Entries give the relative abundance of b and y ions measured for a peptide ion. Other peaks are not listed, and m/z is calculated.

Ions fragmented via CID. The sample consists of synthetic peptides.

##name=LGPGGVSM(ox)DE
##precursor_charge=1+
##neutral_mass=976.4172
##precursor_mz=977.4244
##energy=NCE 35
410.12 -- 1 [y3]
481.28 -- 20 [b6]
497.15 -- 6 [y4]
568.31 -- 5 [b7]
596.22 -- 2 [y5]
653.24 -- 4 [y6]
710.27 -- 3 [y7]
715.34 -- 3 [b8]
807.32 -- 100 [y8]
830.37 -- 25 [b9]
864.34 -- 10 [y9]
END

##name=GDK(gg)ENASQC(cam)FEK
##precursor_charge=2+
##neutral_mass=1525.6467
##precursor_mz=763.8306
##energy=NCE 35
276.16 -- 8 [y2]
399.68 -- 3 [y6(2+)]
415.19 -- 15 [b3]
423.22 -- 12 [y3]
472.71 -- 2 [b8(2+)]
544.24 -- 17 [b4]
583.25 -- 41 [y4]
626.26 -- 4 [b10(2+)]
658.28 -- 14 [b5]
677.81 -- 100 [y10(2+)]
690.78 -- 4 [b11(2+)]
711.31 -- 31 [y5]
729.32 -- 26 [b6]
735.32 -- 21 [y11(2+)]
798.35 -- 71 [y6]
816.35 -- 10 [b7]
869.38 -- 35 [y7]
944.41 -- 16 [b8]
983.43 -- 59 [y8]
1104.44 -- 8 [b9]
1112.47 -- 37 [y9]
1251.51 -- 13 [b10]
1380.55 -- 17 [b11]
END

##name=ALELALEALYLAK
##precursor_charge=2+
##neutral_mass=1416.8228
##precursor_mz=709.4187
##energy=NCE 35
218.15 -- 4 [y2]
314.17 -- 5 [b3]
331.23 -- 14 [y3]
427.26 -- 6 [b4]
494.30 -- 100 [y4]
498.29 -- 19 [b5]
552.84 -- 1 [y10(2+)]
607.38 -- 22 [y5]
611.38 -- 23 [b6]
617.36 -- 5 [y11(2+)]
673.90 -- 2 [y12(2+)]
678.42 -- 31 [y6]
740.42 -- 16 [b7]
807.46 -- 40 [y7]
811.46 -- 28 [b8]
920.55 -- 41 [y8]
924.54 -- 81 [b9]
991.58 -- 25 [y9]
1087.60 -- 22 [b10]
1104.67 -- 10 [y10]
1200.69 -- 16 [b11]
1233.71 -- 5 [y11]
1271.72 -- 18 [b12]
END

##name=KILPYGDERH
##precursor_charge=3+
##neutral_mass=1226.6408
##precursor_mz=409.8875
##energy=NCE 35
156.08 -- 23 [y1]
156.59 -- 5 [y2(2+)]
221.11 -- 51 [y3(2+)]
226.67 -- 5 [b4(2+)]
242.19 -- 5 [b2]
278.63 -- 13 [y4(2+)]
307.14 -- 23 [y5(2+)]
308.20 -- 5 [b5(2+)]
312.18 -- 10 [y2]
336.71 -- 5 [b6(2+)]
355.27 -- 26 [b3]
388.67 -- 31 [y6(2+)]
394.22 -- 21 [b7(2+)]
437.20 -- 100 [y7(2+)]
441.22 -- 13 [y3]
452.32 -- 28 [b4]
493.74 -- 95 [y8(2+)]
536.79 -- 36 [b9(2+)]
550.28 -- 46 [y9(2+)]
556.25 -- 15 [y4]
613.27 -- 31 [y5]
615.39 -- 5 [b5]
672.41 -- 3 [b6]
776.33 -- 5 [y6]
787.43 -- 13 [b7]
873.38 -- 8 [y7]
END

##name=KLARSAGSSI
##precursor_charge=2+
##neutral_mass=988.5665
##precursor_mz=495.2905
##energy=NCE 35
219.13 -- 13 [y2]
242.19 -- 3 [b2]
306.17 -- 3 [y3]
313.22 -- 2 [b3]
314.20 -- 2 [b6(2+)]
342.71 -- 1 [b7(2+)]
363.19 -- 3 [y4]
386.23 -- 25 [b8(2+)]
429.74 -- 87 [b9(2+)]
431.24 -- 4 [y9(2+)]
434.22 -- 3 [y5]
469.32 -- 24 [b4]
521.26 -- 3 [y6]
556.36 -- 4 [b5]
627.39 -- 14 [b6]
677.36 -- 11 [y7]
684.42 -- 11 [b7]
748.39 -- 85 [y8]
771.45 -- 13 [b8]
858.48 -- 9 [b9]
861.48 -- 100 [y9]
END

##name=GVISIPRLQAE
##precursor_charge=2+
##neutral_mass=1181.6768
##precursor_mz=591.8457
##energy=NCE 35
219.10 -- 6 [y2]
270.18 -- 2 [b3]
347.16 -- 2 [y3]
357.21 -- 4 [b4]
457.26 -- 2 [y8(2+)]
460.24 -- 8 [y4]
470.30 -- 18 [b5]
513.80 -- 16 [y9(2+)]
518.32 -- 13 [b10(2+)]
563.33 -- 3 [y10(2+)]
567.35 -- 1 [b6]
616.34 -- 1 [y5]
713.39 -- 100 [y6]
723.45 -- 2 [b7]
826.48 -- 4 [y7]
836.54 -- 4 [b8]
913.51 -- 12 [y8]
964.59 -- 8 [b9]
1026.59 -- 1 [y9]
1035.63 -- 3 [b10]
END

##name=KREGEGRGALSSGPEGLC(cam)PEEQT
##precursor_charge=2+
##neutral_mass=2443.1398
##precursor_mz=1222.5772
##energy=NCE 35
377.17 -- 2 [y3]
414.25 -- 4 [b3]
471.27 -- 2 [b4]
571.31 -- 3 [b11(2+)]
600.31 -- 38 [b5]
603.26 -- 23 [y5]
614.82 -- 1 [b12(2+)]
657.33 -- 8 [b6]
691.86 -- 5 [b14(2+)]
756.38 -- 19 [b15(2+)]
763.29 -- 13 [y6]
784.89 -- 5 [b16(2+)]
813.43 -- 11 [b7]
841.43 -- 9 [b17(2+)]
870.45 -- 3 [b8]
894.42 -- 5 [y17(2+)]
921.45 -- 9 [b18(2+)]
922.93 -- 6 [y18(2+)]
933.40 -- 5 [y8]
941.49 -- 4 [b9]
969.98 -- 11 [b19(2+)]
1015.96 -- 2 [y20(2+)]
1034.50 -- 86 [b20(2+)]
1054.58 -- 6 [b10]
1080.48 -- 3 [y21(2+)]
1099.02 -- 100 [b21(2+)]
1141.61 -- 11 [b11]
1158.53 -- 37 [y22(2+)]
1159.49 -- 19 [y10]
1163.05 -- 59 [b22(2+)]
1228.64 -- 4 [b12]
1285.66 -- 10 [b13]
1303.55 -- 6 [y12]
1382.71 -- 4 [b14]
1390.58 -- 2 [y13]
1503.66 -- 1 [y14]
1511.76 -- 53 [b15]
1568.78 -- 3 [b16]
1631.72 -- 4 [y16]
1681.86 -- 6 [b17]
1787.82 -- 3 [y17]
1844.84 -- 62 [y18]
1973.89 -- 1 [y19]
END

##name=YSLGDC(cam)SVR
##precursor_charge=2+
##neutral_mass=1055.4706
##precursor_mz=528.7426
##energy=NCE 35
175.12 -- 5 [y1]
251.10 -- 24 [b2]
274.19 -- 2 [y2]
318.64 -- 1 [y5(2+)]
347.15 -- 4 [y6(2+)]
361.22 -- 6 [y3]
364.19 -- 2 [b3]
403.69 -- 72 [y7(2+)]
421.21 -- 5 [b4]
447.21 -- 6 [y8(2+)]
521.25 -- 21 [y4]
536.24 -- 3 [b5]
636.28 -- 19 [y5]
693.30 -- 100 [y6]
696.27 -- 1 [b6]
806.38 -- 79 [y7]
882.37 -- 3 [b8]
893.41 -- 16 [y8]
END

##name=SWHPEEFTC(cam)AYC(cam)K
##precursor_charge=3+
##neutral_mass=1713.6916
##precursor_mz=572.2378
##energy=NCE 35
235.61 -- 1 [y3(2+)]
271.13 -- 2 [y4(2+)]
274.12 -- 7 [b2]
307.14 -- 8 [y2]
351.14 -- 33 [y5(2+)]
383.66 -- 5 [b6(2+)]
401.66 -- 40 [y6(2+)]
411.18 -- 18 [b3]
457.20 -- 31 [b7(2+)]
470.21 -- 51 [y3]
475.20 -- 69 [y7(2+)]
508.23 -- 100 [b4]
539.72 -- 3 [y8(2+)]
541.24 -- 64 [y4]
587.73 -- 27 [b9(2+)]
604.24 -- 1 [y9(2+)]
623.25 -- 44 [b10(2+)]
637.27 -- 5 [b5]
652.77 -- 14 [y10(2+)]
701.27 -- 89 [y5]
704.78 -- 14 [b11(2+)]
721.30 -- 6 [y11(2+)]
766.32 -- 17 [b6]
784.80 -- 46 [b12(2+)]
802.32 -- 28 [y6]
913.38 -- 25 [b7]
949.39 -- 3 [y7]
1014.43 -- 15 [b8]
1174.46 -- 1 [b9]
END

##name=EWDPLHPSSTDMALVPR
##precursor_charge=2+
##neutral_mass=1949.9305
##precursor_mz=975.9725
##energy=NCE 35
371.24 -- 1 [y3]
484.32 -- 1 [y4]
587.30 -- 2 [y11(2+)]
641.29 -- 2 [b5]
655.83 -- 10 [y12(2+)]
686.40 -- 11 [y6]
760.90 -- 57 [y14(2+)]
778.35 -- 23 [b6]
801.43 -- 2 [y7]
818.41 -- 8 [y15(2+)]
902.48 -- 2 [y8]
911.45 -- 7 [y16(2+)]
989.51 -- 2 [y9]
1076.54 -- 4 [y10]
1150.52 -- 3 [b10]
1173.59 -- 100 [y11]
1265.54 -- 5 [b11]
1310.65 -- 8 [y12]
1520.79 -- 1 [y14]
1580.70 -- 2 [b14]
1679.77 -- 4 [b15]
END